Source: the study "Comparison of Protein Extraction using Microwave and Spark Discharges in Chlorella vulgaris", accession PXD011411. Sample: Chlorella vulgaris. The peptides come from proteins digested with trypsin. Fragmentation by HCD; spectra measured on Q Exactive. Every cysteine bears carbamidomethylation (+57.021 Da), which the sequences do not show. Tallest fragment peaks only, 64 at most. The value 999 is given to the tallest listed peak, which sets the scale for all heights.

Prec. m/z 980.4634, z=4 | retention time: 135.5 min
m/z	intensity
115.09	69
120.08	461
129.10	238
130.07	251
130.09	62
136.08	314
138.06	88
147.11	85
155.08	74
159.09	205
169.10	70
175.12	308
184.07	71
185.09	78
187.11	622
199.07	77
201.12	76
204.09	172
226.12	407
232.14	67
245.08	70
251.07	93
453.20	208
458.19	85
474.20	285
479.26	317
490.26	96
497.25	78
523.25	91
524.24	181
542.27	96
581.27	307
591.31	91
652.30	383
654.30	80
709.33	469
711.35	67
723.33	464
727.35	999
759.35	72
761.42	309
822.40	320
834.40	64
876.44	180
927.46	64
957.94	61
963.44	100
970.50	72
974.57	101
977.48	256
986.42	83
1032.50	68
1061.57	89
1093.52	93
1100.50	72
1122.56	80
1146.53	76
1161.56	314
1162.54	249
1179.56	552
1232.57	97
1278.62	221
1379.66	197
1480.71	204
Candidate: M(+15.99)TPQPGVPPEEAGAAVAAESSTGTWTTVW(+15.99)TDGLTSLDR (0.40); something else (0.60)
Neutral mass: 3917.824 Da
Peak annotations: 155.08 (int. PG) | 159.09 (imm(W)) | 175.12 (y1) | 185.09 (b2-CH4SO) | 201.12 (int. TV) | 226.12 (int. PQ) | 474.20 (b4) | 479.26 (int. PQPGV) | 490.26 (y4) | 591.31 (y5) | 709.33 (b7-H2O) | 727.35 (b7) | 761.42 (y7) | 876.44 (y8) | 977.48 (y9) | 1032.50 (b10-H2O) | 1161.56 (y10-H2O) | 1162.54 (y10-NH3) | 1179.56 (y10) | 1232.57 (b12-H2O) | 1278.62 (y11) | 1379.66 (y12) | 1480.71 (y13)